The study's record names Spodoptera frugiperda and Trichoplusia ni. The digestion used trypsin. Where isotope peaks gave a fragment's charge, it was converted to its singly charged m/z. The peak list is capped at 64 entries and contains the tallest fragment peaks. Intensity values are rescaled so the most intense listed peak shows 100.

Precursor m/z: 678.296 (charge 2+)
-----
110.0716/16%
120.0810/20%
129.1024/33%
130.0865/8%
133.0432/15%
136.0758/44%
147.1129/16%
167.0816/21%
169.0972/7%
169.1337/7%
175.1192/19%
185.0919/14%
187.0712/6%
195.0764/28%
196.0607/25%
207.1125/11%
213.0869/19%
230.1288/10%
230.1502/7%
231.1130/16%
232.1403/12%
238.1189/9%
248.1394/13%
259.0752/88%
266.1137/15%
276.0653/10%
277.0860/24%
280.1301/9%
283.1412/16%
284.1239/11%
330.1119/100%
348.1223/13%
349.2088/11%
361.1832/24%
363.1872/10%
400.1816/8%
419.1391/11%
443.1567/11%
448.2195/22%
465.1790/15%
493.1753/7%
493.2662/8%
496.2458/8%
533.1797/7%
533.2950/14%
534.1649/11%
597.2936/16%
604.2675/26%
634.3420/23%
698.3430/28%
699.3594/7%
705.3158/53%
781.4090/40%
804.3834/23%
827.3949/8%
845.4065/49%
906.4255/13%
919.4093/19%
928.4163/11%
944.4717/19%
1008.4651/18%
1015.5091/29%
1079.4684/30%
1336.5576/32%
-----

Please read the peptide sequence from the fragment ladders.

For precursor m/z 678.296 and charge 2+: neutral mass 1354.577 Da.

Reading the y ions from the C-terminus, with water plus a proton (19.018) as the start:
y1 147.1129: +128.0951 = K
y3 349.2088: +202.0959 = a gap consistent with A + M, or T + T
y4 496.2458: +147.0370 = M(+15.99)
y5 597.2936: +101.0478 = T
y6 698.3430: +101.0494 = T
y7 845.4065: +147.0635 = F
y8 1008.4651: +163.0586 = Y
Last y ion to whole peptide (MH+): 347.12 = an open gap

With a proton (1.007) as the starting point, the b ladder from the N-terminus reads:
b2 277.0860: +276.0787 = a gap consistent with E + M(+15.99)
b3 348.1223: +71.0363 = A

Reading, N- to C-terminus: [276.0787 Da]AYFTTM(+15.99)[202.0959 Da]K (unresolved stretches are given as masses).

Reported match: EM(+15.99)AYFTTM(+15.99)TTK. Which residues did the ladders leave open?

276.0787 = EM(+15.99) (calculated 276.078)
202.0959 = TT (calculated 202.095)
Total: 1354.578 Da calculated, 1354.577 Da from the precursor.

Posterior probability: 99%
Labelled peaks: 120.0810: imm. F, 129.1024: y1-18, 130.0865: y1-17, 136.0758: imm. Y, 147.1129: y1, 213.0869: b2-64, 230.1502: y2-18, 259.0752: b2-18, 277.0860: b2, 284.1239: b3-64, 330.1119: b3-18, 348.1223: b3, 349.2088: y3, 493.1753: b4-18, 496.2458: y4, 533.2950: y5-64, 597.2936: y5, 634.3420: y6-64, 698.3430: y6, 781.4090: y7-64, 827.3949: y7-18, 845.4065: y7, 944.4717: y8-64, 1008.4651: y8, 1015.5091: y9-64